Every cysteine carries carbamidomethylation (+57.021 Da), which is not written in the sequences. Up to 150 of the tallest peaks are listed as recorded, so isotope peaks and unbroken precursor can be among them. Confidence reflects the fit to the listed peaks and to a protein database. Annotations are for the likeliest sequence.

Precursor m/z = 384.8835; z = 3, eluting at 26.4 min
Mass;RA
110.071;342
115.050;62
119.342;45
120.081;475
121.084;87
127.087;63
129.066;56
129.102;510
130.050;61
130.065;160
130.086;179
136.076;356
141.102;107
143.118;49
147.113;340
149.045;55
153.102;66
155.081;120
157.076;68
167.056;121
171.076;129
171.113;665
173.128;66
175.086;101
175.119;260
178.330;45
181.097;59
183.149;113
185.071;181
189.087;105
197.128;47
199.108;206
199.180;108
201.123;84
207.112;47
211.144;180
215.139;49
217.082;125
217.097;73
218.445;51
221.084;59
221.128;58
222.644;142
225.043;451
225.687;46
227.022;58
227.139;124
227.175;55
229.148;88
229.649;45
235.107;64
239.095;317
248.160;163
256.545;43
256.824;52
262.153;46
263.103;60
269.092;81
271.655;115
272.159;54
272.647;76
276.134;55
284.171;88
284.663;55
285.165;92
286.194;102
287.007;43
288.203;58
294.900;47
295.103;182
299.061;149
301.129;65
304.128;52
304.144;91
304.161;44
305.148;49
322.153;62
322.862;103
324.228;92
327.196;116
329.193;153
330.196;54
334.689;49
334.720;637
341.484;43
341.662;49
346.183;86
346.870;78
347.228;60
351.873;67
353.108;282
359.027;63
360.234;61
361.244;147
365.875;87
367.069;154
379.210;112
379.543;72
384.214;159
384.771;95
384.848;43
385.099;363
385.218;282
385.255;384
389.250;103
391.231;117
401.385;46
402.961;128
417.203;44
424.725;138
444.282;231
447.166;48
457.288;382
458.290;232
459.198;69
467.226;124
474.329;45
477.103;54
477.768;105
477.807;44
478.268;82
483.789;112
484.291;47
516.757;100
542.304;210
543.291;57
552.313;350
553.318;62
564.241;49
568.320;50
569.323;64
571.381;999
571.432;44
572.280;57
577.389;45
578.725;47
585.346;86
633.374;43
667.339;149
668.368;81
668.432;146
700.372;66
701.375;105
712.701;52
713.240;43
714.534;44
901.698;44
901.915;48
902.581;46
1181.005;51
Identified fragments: 110.071 is imm H; 129.102 is y1-H2O; 130.050 is b1; 130.086 is y1-NH3; 147.113 is y1; 222.644 is y4++; 334.689 is y6++; 346.183 is b5-H2O++; 347.228 is y3; 379.210 is p-NH3+++; 379.543 is p-NH3+++ iso1; 391.231 is y7++; 444.282 is y4; 668.368 is y6
Hits:
1. (+42.01)-SK(+114.04)LSHPSIK 90%
PTMs: acetylation on the N-terminus and a diglycine remnant of ubiquitin on K2 | Chemical formula: C50H85N15O16 | Theoretical neutral mass: 1151.6299 Da | Precursor error: -1.0 ppm | Explained intensity: 13% | Bond coverage: 6 of 8 | Source protein: Saccharopine dehydrogenase (A0A0F7SZ29) | Position in protein: 2-10 | Order not fixed by the main ion series: S4-H5, S7-I8
Another precursor seems to contribute: TPPIITK, charge 2, m/z 385.24; its peaks: 199.108 is b2; 248.160 is y2; 361.244 is y3; 474.329 is y4; 571.381 is y5; 668.432 is y6

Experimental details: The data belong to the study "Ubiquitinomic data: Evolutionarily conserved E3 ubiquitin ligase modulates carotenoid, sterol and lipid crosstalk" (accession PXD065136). The sample originates from Phaffia rhodozyma. The sample: strain: CBS 6938; material: cells; time: 12 h culture; extract: K-ε-GG ubiquitin remnant peptide enrichment. Digestion was done with trypsin. Instrument: Q Exactive HF-X, HCD.